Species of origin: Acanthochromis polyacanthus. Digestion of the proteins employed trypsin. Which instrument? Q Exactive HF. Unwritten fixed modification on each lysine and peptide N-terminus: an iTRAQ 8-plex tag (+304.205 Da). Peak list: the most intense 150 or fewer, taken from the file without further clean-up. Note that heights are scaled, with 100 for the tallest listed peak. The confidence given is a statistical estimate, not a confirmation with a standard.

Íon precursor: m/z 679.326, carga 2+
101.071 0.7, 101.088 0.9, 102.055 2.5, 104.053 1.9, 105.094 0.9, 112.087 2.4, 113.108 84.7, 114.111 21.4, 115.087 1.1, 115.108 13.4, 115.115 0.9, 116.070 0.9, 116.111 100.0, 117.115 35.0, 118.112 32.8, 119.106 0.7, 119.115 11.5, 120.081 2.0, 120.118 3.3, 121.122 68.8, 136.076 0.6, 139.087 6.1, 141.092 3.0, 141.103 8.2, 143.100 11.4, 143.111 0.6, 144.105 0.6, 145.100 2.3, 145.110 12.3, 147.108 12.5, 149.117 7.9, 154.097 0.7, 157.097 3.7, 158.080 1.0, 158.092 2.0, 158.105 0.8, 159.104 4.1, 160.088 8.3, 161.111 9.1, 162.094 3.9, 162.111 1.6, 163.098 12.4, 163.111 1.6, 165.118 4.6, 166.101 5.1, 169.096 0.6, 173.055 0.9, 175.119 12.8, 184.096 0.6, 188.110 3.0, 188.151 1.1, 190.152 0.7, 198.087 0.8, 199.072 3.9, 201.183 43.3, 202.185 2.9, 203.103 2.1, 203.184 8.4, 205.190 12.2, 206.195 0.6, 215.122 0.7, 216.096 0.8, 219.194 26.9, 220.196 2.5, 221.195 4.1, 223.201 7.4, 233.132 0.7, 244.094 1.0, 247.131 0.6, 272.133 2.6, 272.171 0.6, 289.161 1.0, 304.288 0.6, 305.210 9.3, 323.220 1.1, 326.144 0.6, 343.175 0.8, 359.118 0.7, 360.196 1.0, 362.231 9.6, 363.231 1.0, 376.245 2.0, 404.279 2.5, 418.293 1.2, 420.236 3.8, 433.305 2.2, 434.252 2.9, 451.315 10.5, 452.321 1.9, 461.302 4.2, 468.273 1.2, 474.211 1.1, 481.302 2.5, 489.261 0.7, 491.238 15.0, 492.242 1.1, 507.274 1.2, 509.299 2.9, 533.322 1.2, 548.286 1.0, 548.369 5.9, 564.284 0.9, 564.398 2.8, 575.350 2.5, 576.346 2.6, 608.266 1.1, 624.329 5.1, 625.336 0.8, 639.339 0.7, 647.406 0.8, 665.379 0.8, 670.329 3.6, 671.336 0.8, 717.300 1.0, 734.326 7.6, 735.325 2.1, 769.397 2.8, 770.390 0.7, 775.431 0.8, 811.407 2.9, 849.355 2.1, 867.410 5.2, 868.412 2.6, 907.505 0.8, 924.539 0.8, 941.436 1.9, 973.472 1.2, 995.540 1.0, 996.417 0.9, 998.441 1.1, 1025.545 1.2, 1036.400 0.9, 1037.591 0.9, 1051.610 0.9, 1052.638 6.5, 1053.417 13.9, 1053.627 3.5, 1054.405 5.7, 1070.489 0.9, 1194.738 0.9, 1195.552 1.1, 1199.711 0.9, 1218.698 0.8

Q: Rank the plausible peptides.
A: {"GFDQDMANR": "99%"}

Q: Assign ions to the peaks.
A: 175.119 (y1) | 289.161 (y2) | 360.196 (y3) | 491.238 (y4) | 734.326 (y6) | 849.355 (y7) | 996.417 (y8) | 362.231 (b1) | 509.299 (b2) | 624.329 (b3) | 867.410 (b5) | 998.441 (b6) | 158.092 (y1-NH3) | 272.133 (y2-NH3) | 343.175 (y3-NH3) | 474.211 (y4-NH3) | 717.300 (y6-NH3) | 481.302 (a2) | 670.329 (prec-H2O 2+) | 101.071 (imm Q) | 104.053 (imm M) | 112.087 (imm R-NH3) | 305.210 (intact tag) | 113.108 (tag reporter) | 114.111 (tag reporter) | 115.108 (tag reporter) | 115.115 (tag reporter) | 116.111 (tag reporter) | 117.115 (tag reporter) | 118.112 (tag reporter) | 119.106 (tag reporter) | 119.115 (tag reporter) | 120.118 (tag reporter) | 121.122 (tag reporter) | 363.231 (b1 isotope) | 492.242 (y4 isotope) | 625.336 (b3 isotope) | 735.325 (y6 isotope) | 868.412 (b5 isotope)

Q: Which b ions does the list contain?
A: b1, b2, b3, b5 and b6.

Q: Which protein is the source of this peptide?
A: thioredoxin-disulfide reductase (NADPH) (A0A3Q1FSL3), residues 328 to 336.